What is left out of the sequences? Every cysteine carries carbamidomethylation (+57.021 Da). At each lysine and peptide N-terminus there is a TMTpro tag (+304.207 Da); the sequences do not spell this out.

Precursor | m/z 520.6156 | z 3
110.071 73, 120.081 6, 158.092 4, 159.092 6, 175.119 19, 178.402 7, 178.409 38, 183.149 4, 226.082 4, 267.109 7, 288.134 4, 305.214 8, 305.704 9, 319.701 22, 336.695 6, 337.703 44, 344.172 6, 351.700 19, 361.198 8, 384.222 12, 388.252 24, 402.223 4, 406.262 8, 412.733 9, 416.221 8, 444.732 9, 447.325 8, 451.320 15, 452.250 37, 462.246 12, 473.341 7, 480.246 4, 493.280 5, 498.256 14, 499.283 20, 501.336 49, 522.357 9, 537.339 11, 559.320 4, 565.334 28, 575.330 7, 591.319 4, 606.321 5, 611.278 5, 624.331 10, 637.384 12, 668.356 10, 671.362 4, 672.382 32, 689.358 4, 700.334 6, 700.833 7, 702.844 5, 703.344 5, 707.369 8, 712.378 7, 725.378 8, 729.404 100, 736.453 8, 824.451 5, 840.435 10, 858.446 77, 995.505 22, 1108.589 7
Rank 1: M(ox)IHEGPLTWR - secure
Modifications: oxidation on M1
Molecular formula: C64[13C]7H111N17[15N]2O18S
Protein's organism: Homo sapiens
Observed mass: 1558.825 Da
Order not fixed by the main ion series: none
Peak identities: 110.07 [imm H] | 158.09 [y1-NH3] | 159.09 [imm W] | 175.12 [y1] | 267.11 [int HE] | 288.13 [int TW] | 305.21 [whole tag] | 336.70 [y5^2] | 344.17 [y2-NH3] | 351.70 [b3^2] | 361.20 [y2] | 416.22 [b4^2] | 444.73 [b5^2] | 452.25 [b1] | 462.25 [y3] | 498.26 [y8^2] | 499.28 [precursor-CH4SO^3] | 501.34 [b2-CH4SO] | 537.34 [a2] | 565.33 [b2] | 575.33 [y4] | 591.32 [b8-H2O^2] | 672.38 [y5] | 712.38 [y6-NH3] | 729.40 [y6] | 840.44 [y7-H2O] | 858.45 [y7] | 995.51 [y8] | 1108.59 [y9]

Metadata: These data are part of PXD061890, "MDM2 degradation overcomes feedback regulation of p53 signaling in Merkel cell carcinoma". The biological material was derived from Homo sapiens. Digested with trypsin. How were the spectra acquired? On Orbitrap Fusion Lumos, using HCD.